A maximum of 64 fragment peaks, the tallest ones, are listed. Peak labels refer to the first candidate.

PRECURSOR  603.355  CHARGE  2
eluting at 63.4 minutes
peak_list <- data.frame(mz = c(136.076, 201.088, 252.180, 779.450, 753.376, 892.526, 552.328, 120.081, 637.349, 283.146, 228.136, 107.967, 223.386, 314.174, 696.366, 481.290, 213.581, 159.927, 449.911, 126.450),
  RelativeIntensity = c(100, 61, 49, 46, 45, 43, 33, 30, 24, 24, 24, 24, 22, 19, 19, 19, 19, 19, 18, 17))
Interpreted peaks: b2 (201.09) | y2 (252.18) | y7 (779.45) | y8 (892.53) | y5 (552.33) | b6-17 (637.35) | internal IN (228.14) | b3 (314.17) | y4 (481.29)
Candidate peptides:
1) EAIINLATQPK[Label:13C(6)15N(2)], probability 0.99
Modified residues: a heavy SILAC label on K11
Elemental formula: C47[13C]6H92N12[15N]2O17
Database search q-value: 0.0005
Organism: Homo sapiens
Neutral mass: 1204.695 Da
Stretches of unproven order: E1-A2, N5-L6, T8-Q9, P10-K11

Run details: The biological source of the sample is Homo sapiens. Quantitative proteomic characterization of stomach (gastric) cancer cell lines using a SILAC-labelled reference proteome as an internal standard. Several gastric cancer cell lines (SNU-1, SNU-5, SNU-16, MKN-45, MKN-74) were analysed with replicates and peptide fractionation. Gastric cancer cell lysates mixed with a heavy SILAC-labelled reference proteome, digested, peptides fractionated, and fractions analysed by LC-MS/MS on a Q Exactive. Recorded for this sample: strain: MKN-74; material: cells; health: stomach cancer; fraction: fraction 7. Proteolytic enzyme: trypsin. Recorded with HCD fragmentation (instrument: Q Exactive).